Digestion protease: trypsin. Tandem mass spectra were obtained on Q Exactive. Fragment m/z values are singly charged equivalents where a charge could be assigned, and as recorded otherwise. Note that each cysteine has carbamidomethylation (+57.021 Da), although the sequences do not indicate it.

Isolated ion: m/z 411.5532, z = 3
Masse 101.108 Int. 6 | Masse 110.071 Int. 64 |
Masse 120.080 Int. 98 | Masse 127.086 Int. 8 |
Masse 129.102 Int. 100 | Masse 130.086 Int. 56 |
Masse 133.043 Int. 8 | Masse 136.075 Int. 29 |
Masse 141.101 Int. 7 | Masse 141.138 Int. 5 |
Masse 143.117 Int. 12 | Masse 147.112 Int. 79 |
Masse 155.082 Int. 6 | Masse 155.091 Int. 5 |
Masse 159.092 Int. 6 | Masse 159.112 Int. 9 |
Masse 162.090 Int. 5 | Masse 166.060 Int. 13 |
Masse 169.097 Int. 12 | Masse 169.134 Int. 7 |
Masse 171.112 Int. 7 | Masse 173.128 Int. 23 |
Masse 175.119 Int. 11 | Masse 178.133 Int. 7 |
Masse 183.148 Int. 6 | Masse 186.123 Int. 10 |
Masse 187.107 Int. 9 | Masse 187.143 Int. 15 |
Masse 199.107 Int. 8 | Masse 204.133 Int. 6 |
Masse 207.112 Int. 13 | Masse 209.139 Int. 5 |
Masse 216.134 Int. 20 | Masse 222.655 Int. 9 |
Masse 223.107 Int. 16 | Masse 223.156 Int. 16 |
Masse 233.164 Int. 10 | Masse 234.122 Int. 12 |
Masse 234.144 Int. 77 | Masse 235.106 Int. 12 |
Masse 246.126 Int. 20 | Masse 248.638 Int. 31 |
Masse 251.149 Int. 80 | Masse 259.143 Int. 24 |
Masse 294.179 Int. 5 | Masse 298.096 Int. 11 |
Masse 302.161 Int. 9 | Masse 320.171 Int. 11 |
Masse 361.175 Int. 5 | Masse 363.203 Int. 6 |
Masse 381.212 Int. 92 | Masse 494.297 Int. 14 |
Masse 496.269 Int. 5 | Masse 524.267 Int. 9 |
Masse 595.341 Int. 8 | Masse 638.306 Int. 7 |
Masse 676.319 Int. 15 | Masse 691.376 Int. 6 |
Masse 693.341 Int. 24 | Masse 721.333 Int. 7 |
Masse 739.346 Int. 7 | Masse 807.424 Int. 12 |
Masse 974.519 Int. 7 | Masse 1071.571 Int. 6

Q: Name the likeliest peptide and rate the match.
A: LHCLNTLFSK
Conf.: near certain, 99%

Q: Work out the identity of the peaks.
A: {"immonium K": 101.108, "immonium H": 110.071, "immonium F": 120.080, "y1-18": 129.102, "y1-17": 130.086, "immonium C(cam)": 133.043, "y1": 147.112, "int. FS-28": 207.112, "y2-18": 216.134, "a2": 223.156, "y2": 234.144, "int. FS": 235.106, "b2": 251.149, "int. HC": 298.096, "b6-18(2+)": 361.175, "y3-18": 363.203, "y3": 381.212, "y4": 494.297, "a4": 496.269, "b4": 524.267, "y5": 595.341, "b5": 638.306, "y6-18": 691.376, "b6": 739.346}

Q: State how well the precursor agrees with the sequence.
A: The error is -0.5 ppm relative to the theoretical m/z of 411.5534.

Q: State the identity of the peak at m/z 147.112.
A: m/z 147.112: y1, the last residue (K), charge 1+.

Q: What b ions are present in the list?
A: b2, b4, b5 and b6.